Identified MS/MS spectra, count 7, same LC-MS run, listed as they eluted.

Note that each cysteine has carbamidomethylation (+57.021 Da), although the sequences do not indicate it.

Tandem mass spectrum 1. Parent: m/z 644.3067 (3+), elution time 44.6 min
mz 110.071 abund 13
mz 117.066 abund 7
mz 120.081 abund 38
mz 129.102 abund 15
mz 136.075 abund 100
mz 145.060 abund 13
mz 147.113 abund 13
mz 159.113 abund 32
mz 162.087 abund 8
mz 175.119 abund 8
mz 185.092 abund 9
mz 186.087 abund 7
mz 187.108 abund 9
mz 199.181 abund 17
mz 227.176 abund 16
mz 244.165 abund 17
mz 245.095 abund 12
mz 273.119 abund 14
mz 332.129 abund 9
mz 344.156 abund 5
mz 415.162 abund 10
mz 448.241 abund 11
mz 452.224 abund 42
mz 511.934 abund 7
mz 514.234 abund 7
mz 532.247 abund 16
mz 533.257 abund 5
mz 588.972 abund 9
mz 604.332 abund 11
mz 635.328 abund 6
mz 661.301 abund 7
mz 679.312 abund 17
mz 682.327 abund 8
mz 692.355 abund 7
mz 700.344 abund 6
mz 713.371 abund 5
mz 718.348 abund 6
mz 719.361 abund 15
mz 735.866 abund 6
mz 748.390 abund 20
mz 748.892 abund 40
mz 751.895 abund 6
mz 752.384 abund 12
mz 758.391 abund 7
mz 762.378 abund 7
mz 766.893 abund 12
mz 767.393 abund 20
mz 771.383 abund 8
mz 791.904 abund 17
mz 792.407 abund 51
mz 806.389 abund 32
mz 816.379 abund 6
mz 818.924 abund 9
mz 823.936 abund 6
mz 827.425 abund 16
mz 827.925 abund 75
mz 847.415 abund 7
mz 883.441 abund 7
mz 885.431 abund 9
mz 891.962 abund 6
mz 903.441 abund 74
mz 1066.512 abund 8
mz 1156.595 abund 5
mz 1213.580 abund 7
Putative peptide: SVPM[Oxidation]STVFYPSDGVATEK, probability 98%
Modifications: oxidation on M4
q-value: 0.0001
From protein: Transketolase (Tkt, P40142)
Neutral mass: 1929.898 Da
Residues the ladder does not order: S1-V2, P3-V7, G13-V14, A15-E17
Marked peaks: 120.08 -> F immonium, 129.10 -> y1-H2O, 136.08 -> Y immonium, 147.11 -> y1, 159.11 -> a2, 185.09 -> int. PS, 187.11 -> b2, 245.10 -> int. PM[Oxidation], 332.13 -> int. PM[Oxidation]S, 448.24 -> y4, 452.22 -> y9²⁺, 532.25 -> int. PM[Oxidation]STV, 604.33 -> y6, 679.31 -> int. PM[Oxidation]STVF, 700.34 -> b7-H2O, 718.35 -> b7, 719.36 -> y7, 806.39 -> y8, 847.42 -> b8-H2O, 885.43 -> y9-H2O, 903.44 -> y9, 1066.51 -> y10, 1213.58 -> y11

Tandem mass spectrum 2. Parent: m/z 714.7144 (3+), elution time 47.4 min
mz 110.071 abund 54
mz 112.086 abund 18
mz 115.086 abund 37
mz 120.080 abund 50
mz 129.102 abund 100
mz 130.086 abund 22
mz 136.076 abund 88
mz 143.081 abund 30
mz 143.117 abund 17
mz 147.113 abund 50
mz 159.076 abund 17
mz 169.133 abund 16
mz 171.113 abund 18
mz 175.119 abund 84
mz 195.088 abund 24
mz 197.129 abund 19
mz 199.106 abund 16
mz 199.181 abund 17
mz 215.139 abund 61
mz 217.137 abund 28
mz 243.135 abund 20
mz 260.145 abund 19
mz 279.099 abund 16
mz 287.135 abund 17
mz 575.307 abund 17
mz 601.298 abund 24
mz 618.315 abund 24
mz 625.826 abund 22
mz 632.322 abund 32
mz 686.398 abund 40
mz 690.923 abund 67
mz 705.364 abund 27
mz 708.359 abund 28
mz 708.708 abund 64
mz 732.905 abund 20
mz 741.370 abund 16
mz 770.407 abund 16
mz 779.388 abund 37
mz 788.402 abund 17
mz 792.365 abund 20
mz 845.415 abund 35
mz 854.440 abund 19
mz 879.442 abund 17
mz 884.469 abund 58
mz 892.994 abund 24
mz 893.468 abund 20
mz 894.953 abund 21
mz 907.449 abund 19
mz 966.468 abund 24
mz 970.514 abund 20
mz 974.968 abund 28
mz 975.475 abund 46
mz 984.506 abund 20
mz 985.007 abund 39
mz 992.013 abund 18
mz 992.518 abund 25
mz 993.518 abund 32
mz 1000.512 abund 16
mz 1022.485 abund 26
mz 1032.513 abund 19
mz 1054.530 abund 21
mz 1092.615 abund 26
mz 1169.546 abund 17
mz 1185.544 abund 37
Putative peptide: AASGAPLRPATVLGTMEMGRR, probability 90%
Modifications: none
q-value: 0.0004
From protein: Aflatoxin B1 aldehyde reductase member 2 (Akr7a2, Q8CG76)
Neutral mass: 2141.121 Da
Residues the ladder does not order: S3-G4, P6-A10, L13-E17, M18-R20
Marked peaks: 112.09 -> R-NH3 immonium, 115.09 -> a2, 143.08 -> b2, 175.12 -> y1, 260.15 -> y4²⁺, 287.14 -> b4, 575.31 -> y10²⁺, 625.83 -> y11²⁺, 708.71 -> precursor-H2O³⁺, 779.39 -> y14-NH3²⁺, 884.47 -> y16-NH3²⁺, 892.99 -> y16²⁺, 984.51 -> b20²⁺, 985.01 -> b20²⁺ isotope, 992.01 -> y19-NH3²⁺, 992.52 -> y19-NH3²⁺ isotope, 1000.51 -> y19²⁺, 1032.51 -> y9-H2O, 1092.62 -> b12

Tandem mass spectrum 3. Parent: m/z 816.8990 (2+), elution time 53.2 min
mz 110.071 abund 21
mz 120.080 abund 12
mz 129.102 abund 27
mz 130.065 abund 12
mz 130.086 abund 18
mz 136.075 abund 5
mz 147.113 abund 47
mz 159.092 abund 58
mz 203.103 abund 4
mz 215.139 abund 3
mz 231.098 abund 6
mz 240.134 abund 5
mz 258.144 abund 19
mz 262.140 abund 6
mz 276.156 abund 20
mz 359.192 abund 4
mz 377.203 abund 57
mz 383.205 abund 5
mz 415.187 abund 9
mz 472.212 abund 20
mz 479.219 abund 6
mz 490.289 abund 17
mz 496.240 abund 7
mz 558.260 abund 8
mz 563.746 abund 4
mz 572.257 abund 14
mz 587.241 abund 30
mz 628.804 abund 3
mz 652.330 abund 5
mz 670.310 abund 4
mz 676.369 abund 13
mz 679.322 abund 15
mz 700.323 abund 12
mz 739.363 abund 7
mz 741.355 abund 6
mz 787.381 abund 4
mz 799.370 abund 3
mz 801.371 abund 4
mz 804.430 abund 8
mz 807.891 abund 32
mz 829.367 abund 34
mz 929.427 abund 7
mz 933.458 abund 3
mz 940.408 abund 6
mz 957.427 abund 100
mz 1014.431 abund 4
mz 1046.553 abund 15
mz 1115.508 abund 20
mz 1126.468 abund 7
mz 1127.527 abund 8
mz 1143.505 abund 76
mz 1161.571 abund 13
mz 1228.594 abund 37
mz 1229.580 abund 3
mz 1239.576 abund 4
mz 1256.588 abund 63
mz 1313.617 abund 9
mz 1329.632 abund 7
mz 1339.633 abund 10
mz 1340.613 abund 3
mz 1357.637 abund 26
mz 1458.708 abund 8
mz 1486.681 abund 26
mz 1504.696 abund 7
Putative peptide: READDLEQWITEK, probability 99%
Modifications: none
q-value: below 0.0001
From protein: Spectrin beta chain, erythrocytic (Sptb, P15508)
Neutral mass: 1631.783 Da
Residues the ladder does not order: R1-D4
Marked peaks: 129.10 -> y1-H2O, 130.09 -> y1-NH3, 147.11 -> y1, 159.09 -> W immonium, 203.10 -> int. TE-CO, 215.14 -> int. IT, 231.10 -> int. TE, 258.14 -> y2-H2O, 276.16 -> y2, 359.19 -> y3-H2O, 377.20 -> y3, 415.19 -> b7²⁺, 472.21 -> b4, 479.22 -> b8²⁺, 490.29 -> y4, 563.75 -> b9-NH3²⁺, 572.26 -> b9²⁺, 587.24 -> b5, 628.80 -> b10²⁺, 670.31 -> b11-H2O²⁺, 676.37 -> y5, 679.32 -> b11²⁺, 700.32 -> b6, 801.37 -> a7, 804.43 -> y6, 807.89 -> precursor-H2O²⁺, 829.37 -> b7, 929.43 -> a8, 933.46 -> y7, 940.41 -> b8-NH3, 957.43 -> b8, 1046.55 -> y8, 1115.51 -> a9, 1126.47 -> b9-NH3, 1143.51 -> b9, 1161.57 -> y9, 1228.59 -> a10, 1239.58 -> b10-NH3, 1256.59 -> b10, 1329.63 -> y11-H2O, 1339.63 -> b11-H2O, 1340.61 -> b11-NH3, 1357.64 -> b11, 1486.68 -> b12

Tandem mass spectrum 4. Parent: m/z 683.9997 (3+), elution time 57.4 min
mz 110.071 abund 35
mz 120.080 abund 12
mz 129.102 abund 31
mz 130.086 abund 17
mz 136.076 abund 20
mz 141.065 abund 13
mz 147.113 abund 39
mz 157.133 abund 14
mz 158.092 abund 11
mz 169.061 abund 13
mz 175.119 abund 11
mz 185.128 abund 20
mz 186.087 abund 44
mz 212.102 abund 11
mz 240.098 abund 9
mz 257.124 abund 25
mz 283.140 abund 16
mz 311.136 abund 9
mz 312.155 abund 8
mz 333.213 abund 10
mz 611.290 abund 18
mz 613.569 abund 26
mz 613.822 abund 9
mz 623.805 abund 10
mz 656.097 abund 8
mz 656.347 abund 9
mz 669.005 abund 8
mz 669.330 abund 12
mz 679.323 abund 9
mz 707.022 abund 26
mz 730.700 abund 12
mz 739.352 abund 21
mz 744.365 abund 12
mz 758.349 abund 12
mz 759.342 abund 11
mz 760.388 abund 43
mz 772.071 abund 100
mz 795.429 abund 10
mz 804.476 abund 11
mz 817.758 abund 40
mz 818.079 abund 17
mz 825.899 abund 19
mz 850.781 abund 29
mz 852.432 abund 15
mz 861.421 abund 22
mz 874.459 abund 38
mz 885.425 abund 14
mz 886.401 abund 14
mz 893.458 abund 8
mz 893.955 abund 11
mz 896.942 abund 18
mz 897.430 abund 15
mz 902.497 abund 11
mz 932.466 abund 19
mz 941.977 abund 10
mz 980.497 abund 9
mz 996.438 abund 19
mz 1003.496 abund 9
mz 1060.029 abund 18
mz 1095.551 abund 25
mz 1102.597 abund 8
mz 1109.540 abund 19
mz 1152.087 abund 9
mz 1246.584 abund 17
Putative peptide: ETVINPETGEQIQSWYR, probability 90%; or ANAAAYLQHLCFENEGIK as its M+1 isotope, probability 5%
More than one peptide fits the precursor and some of the fragments.
Modifications: none
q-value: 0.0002
Neutral mass: 2048.977 Da
Residues the ladder does not order: E1-G9, S14-Y16
Marked peaks under the best match: 136.08 -> Y immonium, 158.09 -> y1-NH3, 175.12 -> y1, 312.16 -> b3-H2O, 611.29 -> y4, 739.35 -> y5, 852.43 -> y6, 980.50 -> y7, 1109.54 -> y8

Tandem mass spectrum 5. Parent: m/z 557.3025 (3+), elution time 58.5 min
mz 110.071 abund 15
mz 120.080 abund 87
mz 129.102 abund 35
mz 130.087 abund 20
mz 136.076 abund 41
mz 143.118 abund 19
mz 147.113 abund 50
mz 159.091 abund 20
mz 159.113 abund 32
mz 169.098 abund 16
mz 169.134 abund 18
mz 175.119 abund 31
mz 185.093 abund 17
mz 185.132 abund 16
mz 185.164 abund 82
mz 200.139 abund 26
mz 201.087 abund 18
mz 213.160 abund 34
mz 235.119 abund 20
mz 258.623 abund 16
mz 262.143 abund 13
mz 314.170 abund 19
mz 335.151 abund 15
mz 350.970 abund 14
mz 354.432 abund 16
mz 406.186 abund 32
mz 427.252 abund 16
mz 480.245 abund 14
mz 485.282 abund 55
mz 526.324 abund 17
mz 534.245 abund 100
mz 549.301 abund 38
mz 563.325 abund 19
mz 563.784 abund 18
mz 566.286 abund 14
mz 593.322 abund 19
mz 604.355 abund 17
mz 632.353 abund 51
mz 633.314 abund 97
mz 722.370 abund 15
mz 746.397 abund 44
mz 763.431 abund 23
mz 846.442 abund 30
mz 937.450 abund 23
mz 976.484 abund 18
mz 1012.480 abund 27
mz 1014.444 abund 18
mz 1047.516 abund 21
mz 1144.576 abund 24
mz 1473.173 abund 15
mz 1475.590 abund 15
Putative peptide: VLAELPATELVQACR, probability 99%
Modifications: only the fixed ones
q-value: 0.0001
From protein: F-box only protein 2 (Fbxo2, Q80UW2)
Neutral mass: 1668.886 Da
Residues the ladder does not order: V1-L2, A3-L5, T8-E9
Marked peaks: 175.12 -> y1, 185.16 -> a2, 213.16 -> b2, 314.17 -> int. LAE, 335.15 -> y2, 406.19 -> y3, 427.25 -> int. LAEL, 526.32 -> b5, 534.25 -> y4, 563.78 -> y10-H2O²⁺, 633.31 -> y5, 746.40 -> y6, 976.48 -> y8, 1047.52 -> y9, 1144.58 -> y10

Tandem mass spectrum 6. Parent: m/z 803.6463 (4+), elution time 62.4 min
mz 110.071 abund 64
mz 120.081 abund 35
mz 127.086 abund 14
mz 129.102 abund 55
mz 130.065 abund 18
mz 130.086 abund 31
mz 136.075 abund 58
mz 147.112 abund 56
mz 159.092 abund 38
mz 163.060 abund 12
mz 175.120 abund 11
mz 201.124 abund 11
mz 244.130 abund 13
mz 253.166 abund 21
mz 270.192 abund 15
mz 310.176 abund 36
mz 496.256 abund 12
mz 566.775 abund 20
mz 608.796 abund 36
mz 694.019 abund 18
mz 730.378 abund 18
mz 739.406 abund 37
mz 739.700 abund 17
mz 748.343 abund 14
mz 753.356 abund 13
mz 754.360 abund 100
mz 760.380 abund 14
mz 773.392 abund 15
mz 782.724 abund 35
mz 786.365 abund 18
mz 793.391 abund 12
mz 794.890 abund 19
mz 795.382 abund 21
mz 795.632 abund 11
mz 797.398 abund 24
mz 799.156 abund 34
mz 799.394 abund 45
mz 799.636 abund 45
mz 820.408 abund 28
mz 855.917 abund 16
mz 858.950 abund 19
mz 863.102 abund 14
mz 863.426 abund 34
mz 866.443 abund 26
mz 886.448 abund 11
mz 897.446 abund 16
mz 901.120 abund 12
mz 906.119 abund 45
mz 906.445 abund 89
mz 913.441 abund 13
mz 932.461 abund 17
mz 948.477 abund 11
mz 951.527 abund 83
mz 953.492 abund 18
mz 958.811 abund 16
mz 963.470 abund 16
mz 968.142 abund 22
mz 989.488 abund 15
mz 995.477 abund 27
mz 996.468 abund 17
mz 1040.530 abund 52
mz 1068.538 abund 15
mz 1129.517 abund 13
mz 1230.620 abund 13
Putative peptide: LRPEVLQDLREHTEFTDHELQEWYK, probability 90%
Modifications: none
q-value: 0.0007
From protein: Hippocalcin-like protein 1 (Hpcal1, P62748)
Neutral mass: 3210.556 Da
Residues the ladder does not order: L1-R2, P3-D8, L9-E14, F15-D17
Marked peaks: 110.07 -> H immonium, 120.08 -> F immonium, 127.09 -> b2-NH3²⁺, 129.10 -> y1-H2O, 130.09 -> y1-NH3, 136.08 -> Y immonium, 147.11 -> y1, 159.09 -> W immonium, 175.12 -> b3-H2O²⁺, 253.17 -> b2-NH3, 270.19 -> b2, 310.18 -> y2, 496.26 -> y3, 566.78 -> y8²⁺, 694.02 -> b17³⁺, 739.70 -> b18³⁺, 748.34 -> y11²⁺, 753.36 -> y5, 754.36 -> y17³⁺, 782.72 -> b19³⁺, 799.16 -> precursor-H2O⁴⁺, 799.39 -> precursor-NH3⁴⁺, 820.41 -> b20³⁺, 858.95 -> b14²⁺, 863.10 -> b21³⁺, 866.44 -> y6, 906.12 -> b22³⁺, 951.53 -> b8, 968.14 -> b23³⁺, 995.48 -> y7, 1040.53 -> b17²⁺

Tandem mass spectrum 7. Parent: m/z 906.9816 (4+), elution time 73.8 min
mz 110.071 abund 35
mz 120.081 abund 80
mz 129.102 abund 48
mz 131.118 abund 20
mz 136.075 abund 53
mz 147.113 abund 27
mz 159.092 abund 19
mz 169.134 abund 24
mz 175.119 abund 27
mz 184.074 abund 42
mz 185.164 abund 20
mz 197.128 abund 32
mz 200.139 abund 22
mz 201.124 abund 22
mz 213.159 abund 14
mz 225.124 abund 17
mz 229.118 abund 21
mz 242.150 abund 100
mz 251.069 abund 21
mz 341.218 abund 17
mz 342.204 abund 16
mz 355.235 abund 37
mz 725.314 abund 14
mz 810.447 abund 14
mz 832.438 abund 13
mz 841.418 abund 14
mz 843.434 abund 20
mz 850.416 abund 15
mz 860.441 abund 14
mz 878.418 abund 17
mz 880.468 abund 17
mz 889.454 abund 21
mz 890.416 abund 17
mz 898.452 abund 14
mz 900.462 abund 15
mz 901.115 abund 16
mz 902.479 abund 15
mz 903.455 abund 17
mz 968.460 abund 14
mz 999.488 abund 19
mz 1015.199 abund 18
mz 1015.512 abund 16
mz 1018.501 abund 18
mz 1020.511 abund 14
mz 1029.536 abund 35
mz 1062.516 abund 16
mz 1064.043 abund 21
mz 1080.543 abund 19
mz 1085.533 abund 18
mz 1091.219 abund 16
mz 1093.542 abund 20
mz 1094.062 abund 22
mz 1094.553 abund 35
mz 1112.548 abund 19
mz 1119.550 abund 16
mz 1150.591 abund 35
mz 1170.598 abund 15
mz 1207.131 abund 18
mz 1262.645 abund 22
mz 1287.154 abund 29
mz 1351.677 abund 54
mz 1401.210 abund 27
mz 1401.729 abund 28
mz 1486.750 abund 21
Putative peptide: LQLVEAGLVECLLEIVQQKVDSNKEDDVAELK, probability 90%
Modifications: only the fixed ones
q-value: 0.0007
Neutral mass: 3623.897 Da
Residues the ladder does not order: L1-Q2, V4-L8, I15-L31
Marked peaks: 129.10 -> y1-H2O, 147.11 -> y1, 225.12 -> b2-NH3, 242.15 -> b2, 341.22 -> int. QLV, 342.20 -> int. LVE, 355.24 -> b3, 850.42 -> y15-H2O²⁺, 902.48 -> precursor-H2O⁴⁺, 1029.54 -> y18²⁺, 1085.53 -> y19-NH3²⁺, 1094.06 -> y19²⁺, 1150.59 -> y20²⁺, 1207.13 -> y21²⁺, 1287.15 -> y22²⁺, 1351.68 -> y23²⁺, 1401.21 -> y24²⁺

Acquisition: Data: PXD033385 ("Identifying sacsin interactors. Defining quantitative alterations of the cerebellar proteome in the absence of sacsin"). The study covers Homo sapiens and Mus musculus. Conditions of this sample: strain: C57BL/6; material: cerebellum; genotype: Sacs knockout; extract: whole tissue lysate (8 M urea); method: Orbitrap Exploris 480. The protease used was trypsin. How were the ions fragmented? By HCD.